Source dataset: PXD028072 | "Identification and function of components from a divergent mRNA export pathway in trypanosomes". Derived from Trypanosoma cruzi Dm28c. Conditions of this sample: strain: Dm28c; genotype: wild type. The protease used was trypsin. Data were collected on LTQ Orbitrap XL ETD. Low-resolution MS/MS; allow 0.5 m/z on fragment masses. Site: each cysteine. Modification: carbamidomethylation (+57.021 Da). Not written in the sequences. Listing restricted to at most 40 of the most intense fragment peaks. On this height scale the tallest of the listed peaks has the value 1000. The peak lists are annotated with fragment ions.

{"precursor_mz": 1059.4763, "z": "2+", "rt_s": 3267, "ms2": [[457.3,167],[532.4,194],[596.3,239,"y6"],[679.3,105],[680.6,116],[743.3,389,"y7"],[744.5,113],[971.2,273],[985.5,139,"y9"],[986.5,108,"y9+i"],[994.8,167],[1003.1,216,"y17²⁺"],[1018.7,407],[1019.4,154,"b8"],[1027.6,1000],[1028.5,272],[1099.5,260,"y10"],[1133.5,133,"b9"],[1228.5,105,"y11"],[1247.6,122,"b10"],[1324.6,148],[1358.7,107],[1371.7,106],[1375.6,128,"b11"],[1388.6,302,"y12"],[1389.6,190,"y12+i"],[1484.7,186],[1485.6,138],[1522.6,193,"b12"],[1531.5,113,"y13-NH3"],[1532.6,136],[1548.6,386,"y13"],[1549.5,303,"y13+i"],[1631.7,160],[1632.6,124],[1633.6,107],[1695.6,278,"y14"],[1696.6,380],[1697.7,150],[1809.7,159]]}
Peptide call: IPVIFCCENNQFGM(ox)GTSK - firm
Chemical formula: C90H140N24O29S3
Monoisotopic mass: 2116.9380 Da
Bond coverage: 10 of 17
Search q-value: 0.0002
From protein: Pyruvate dehydrogenase E1 component subunit alpha (TCDM_05264, V5AZ52)
Protein positions: 207-224
Taxon: Trypanosoma cruzi
Precursor neutral mass: 2116.938 Da